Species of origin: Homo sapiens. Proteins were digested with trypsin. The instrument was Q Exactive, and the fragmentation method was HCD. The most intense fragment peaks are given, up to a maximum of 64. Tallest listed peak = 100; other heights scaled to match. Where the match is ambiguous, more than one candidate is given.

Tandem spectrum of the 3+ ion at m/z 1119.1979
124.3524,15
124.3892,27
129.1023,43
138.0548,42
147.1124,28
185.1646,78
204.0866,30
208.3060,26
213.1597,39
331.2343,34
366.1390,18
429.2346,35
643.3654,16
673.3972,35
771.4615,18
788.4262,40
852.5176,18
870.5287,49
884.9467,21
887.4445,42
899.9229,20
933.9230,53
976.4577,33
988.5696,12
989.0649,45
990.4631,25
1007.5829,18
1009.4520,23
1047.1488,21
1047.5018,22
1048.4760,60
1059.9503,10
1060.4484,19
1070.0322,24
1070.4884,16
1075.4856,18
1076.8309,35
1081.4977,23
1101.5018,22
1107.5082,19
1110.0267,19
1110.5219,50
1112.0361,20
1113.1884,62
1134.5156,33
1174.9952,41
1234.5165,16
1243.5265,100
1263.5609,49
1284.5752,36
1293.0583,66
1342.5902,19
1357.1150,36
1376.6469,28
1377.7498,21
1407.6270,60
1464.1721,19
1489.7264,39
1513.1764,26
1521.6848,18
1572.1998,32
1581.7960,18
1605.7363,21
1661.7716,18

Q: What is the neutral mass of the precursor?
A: Subtract 1.00728 from the m/z and multiply the result by 3: 3354.572 Da.

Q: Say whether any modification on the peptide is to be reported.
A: Yes, list carbamidomethylation on C12, carbamidomethylation on C13 and carbamidomethylation on C20.

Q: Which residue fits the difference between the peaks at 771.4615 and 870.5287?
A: For a gap of 99.0672, the match is valine (V), with residue mass 99.0684.

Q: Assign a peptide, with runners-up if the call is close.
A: LVTDLTKVHTEC[Carbamidomethyl]C[Carbamidomethyl]HGDLLEC[Carbamidomethyl]ADDRADLAK
Certainty: very high

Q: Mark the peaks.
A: {"y1-H2O": 129.1023, "y1": 147.1124, "a2": 185.1646, "b2": 213.1597, "y3": 331.2343, "b4": 429.2346, "b6": 643.3654, "y6": 673.3972, "b7": 771.4615, "y7": 788.4262, "b8-H2O": 852.5176, "b8": 870.5287, "y16(2+)": 899.9229, "b16(2+)": 933.9230, "b17(2+)": 990.4631, "b9": 1007.5829, "y27(3+)": 1048.4760, "y18(2+)": 1059.9503, "y18(2+) M+1": 1060.4484, "y28(3+)": 1081.4977, "parent-H2O(3+)": 1113.1884, "y10": 1134.5156, "y20(2+)": 1174.9952, "y21-H2O(2+)": 1234.5165, "y21(2+)": 1243.5265, "y11": 1263.5609, "b22(2+)": 1284.5752, "y22(2+)": 1293.0583, "y23(2+)": 1357.1150, "y12": 1376.6469, "y24(2+)": 1407.6270, "y25(2+)": 1464.1721, "y13": 1489.7264, "b26(2+)": 1513.1764, "y26(2+)": 1521.6848, "y27(2+)": 1572.1998, "y15": 1661.7716}